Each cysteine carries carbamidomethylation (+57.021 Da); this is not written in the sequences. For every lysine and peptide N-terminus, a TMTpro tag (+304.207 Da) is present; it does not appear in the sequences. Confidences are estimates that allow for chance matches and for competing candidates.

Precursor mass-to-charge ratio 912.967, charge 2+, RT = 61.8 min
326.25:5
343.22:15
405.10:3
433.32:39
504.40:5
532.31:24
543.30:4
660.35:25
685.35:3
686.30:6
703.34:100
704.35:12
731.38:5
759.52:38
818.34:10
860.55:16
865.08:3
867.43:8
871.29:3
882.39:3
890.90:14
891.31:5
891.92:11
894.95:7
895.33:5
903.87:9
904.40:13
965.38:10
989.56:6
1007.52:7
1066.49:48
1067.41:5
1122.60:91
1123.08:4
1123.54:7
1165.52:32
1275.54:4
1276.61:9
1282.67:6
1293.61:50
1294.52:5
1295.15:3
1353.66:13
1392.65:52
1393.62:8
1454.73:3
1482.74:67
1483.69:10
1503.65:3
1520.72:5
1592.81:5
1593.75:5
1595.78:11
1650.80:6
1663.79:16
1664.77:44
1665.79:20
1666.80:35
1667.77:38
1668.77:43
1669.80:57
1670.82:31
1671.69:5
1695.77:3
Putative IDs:
  QVQVTFDCAEPAR	0.99
Mods: only the fixed ones | Theoretical neutral mass: 1823.9161 Da | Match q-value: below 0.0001 | Protein's organism: Streptomyces formicae | Order not fixed by the main ion series: P11-A12
Fragment ions:
y(3)-NH3+	326.25
y(3)+	343.22
b(1)+	433.32
a(2)+	504.40
b(2)+	532.31
y(5)+	543.30
b(3)+	660.35
y(6)-H2O+	685.35
y(6)-NH3+	686.30
y(6)+	703.34
y(6)+ isotope	704.35
a(4)+	731.38
b(4)+	759.52
y(7)+	818.34
b(5)+	860.55
precursor-H2O++	903.87
y(8)+	965.38
b(6)-H2O+	989.56
b(6)+	1007.52
y(9)+	1066.49
y(9)+ isotope	1067.41
b(7)+	1122.60
y(10)+	1165.52
y(11)-H2O+	1275.54
y(11)-NH3+	1276.61
b(8)+	1282.67
y(11)+	1293.61
y(11)+ isotope	1294.52
b(9)+	1353.66
y(12)+	1392.65
y(12)+ isotope	1393.62
a(10)+	1454.73
b(10)+	1482.74
b(10)+ isotope	1483.69
b(12)+	1650.80

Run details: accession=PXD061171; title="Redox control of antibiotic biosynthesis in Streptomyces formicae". Sample species: Streptomyces formicae. Sample conditions: material: whole-cell biomass; medium: SFM agar; time: 5 days growth. The peptides come from proteins digested with trypsin. Which instrument and fragmentation? Orbitrap Eclipse and CID. Fragment m/z values are accurate only to about 0.5.